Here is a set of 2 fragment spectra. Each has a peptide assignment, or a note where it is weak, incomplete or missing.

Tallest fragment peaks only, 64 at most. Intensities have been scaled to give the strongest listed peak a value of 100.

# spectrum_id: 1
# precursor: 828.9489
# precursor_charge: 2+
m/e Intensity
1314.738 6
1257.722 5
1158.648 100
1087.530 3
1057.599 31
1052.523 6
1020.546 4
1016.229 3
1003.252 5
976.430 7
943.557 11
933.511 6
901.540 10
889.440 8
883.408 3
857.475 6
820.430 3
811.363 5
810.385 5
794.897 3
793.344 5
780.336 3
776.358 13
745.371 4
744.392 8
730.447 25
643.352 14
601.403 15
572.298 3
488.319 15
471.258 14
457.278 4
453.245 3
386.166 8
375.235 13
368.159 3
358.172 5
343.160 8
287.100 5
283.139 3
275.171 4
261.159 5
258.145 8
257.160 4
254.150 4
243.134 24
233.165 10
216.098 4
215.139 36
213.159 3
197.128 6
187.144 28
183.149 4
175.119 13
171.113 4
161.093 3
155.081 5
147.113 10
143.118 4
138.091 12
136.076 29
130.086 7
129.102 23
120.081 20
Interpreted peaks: {"y10": 1158.65, "y9": 1057.60, "y6": 730.45, "y5": 601.40, "y4": 488.32, "y3": 375.24, "y1": 175.12, "y8": 943.56, "b4": 343.16, "int GVT": 258.15, "y12": 1314.74, "int GGDG": 287.10, "y11": 1257.72, "b9-NH3": 811.36, "b2": 171.11, "a2": 143.12, "y2-NH3": 257.16, "precursor-NH3++": 820.43}
Putative peptide: LGGDGVTNNVEILTVR
Chance of being right: 99%

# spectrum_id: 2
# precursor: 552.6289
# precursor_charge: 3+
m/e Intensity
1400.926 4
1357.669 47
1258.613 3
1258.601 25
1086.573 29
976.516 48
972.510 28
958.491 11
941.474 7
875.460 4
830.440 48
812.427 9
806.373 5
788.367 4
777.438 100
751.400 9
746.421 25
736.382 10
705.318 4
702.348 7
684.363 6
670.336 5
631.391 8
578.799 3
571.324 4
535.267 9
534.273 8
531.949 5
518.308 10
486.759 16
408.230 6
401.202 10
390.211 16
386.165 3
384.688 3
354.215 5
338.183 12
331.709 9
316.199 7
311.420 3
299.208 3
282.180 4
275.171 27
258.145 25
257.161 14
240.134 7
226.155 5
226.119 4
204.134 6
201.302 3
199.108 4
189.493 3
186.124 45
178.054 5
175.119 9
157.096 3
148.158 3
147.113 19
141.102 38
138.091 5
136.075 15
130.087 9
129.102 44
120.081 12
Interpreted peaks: {"y12": 1357.67, "b2-H2O++": 141.10, "y9": 1086.57, "y8": 972.51, "y11": 1258.60, "y6": 746.42, "y3": 390.21, "y8++": 486.76, "y4": 518.31, "y9-NH3++": 535.27, "y1": 175.12, "y5": 631.39, "y5++": 316.20, "b6": 684.36, "y12-H2O++": 670.34, "y7": 875.46, "b2-NH3": 282.18, "b2": 299.21, "int VGDN": 386.17}
Putative peptide: K[Carbamidomethyl]IVGDNPEDIKNTR
Chance of being right: 50%
Runners-up: [Carbamidomethyl]-KIVGDNPEDIKNTR 35%; none of these 15%
Localization is not certain.

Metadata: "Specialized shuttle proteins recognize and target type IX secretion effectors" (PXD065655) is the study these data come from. The sample originates from Flavobacterium johnsoniae. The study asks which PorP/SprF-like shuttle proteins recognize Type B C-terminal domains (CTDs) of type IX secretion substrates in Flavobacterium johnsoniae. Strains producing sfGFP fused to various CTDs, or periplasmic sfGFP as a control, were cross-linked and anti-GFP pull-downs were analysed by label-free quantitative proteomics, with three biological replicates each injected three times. Protease: trypsin. Mass spectrometer: Q Exactive Plus. Fragment peaks have been charge-reduced to 1+ wherever their charge could be determined.